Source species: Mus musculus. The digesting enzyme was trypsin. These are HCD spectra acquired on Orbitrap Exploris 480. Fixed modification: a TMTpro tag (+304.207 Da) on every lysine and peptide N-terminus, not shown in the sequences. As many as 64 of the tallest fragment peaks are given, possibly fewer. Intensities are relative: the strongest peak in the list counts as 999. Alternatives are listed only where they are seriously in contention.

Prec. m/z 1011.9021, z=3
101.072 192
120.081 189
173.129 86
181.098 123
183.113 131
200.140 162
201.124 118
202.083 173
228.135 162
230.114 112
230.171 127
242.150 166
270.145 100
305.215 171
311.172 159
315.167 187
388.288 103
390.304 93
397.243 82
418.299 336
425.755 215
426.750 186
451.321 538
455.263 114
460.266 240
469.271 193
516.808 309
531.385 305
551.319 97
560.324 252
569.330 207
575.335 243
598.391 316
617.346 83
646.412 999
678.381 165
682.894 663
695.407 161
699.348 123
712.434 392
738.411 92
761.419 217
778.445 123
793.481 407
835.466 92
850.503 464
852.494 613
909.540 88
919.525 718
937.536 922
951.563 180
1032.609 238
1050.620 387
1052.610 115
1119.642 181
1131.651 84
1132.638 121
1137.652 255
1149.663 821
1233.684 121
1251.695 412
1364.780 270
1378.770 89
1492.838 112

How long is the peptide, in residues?
Its length is 22 residues.

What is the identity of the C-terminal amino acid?
Lysine (K).

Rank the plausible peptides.
1. LLDFGSLSNLQVTQPTVGM[Oxidation]NFK	high

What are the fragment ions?
- 451.32: y1+
- 598.39: y2+
- 712.43: y3+
- 418.30: b1+
- 531.39: b2+
- 646.41: b3+
- 793.48: b4+
- 850.50: b5+
- 937.54: b6+
- 1050.62: b7+
- 1137.65: b8+
- 1251.70: b9+
- 1364.78: b10+
- 1492.84: b11+
- 695.41: y3-NH3+
- 852.49: y5-CH4SO+
- 951.56: y6-CH4SO+
- 1052.61: y7-CH4SO+
- 1149.66: y8-CH4SO+
- 1378.77: y10-CH4SO+
- 919.53: b6-H2O+
- 1032.61: b7-H2O+
- 1119.64: b8-H2O+
- 1233.68: b9-H2O+
- 390.30: a1+
- 909.54: a6+
- 173.13: internal SL-CO
- 183.11: internal SL-H2O
- 200.14: internal NL-CO
- 201.12: internal SL
- 202.08: internal SN
- 228.14: internal NL
- 230.11: internal TQ
- 242.15: internal LQ
- 315.17: internal LSN
- 455.26: internal NLQV
- 101.07: imm(Q)
- 120.08: imm(F)
- 305.22: tag ion

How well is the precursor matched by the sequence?
The computed m/z is 1011.8907; the error is therefore +11.3 ppm.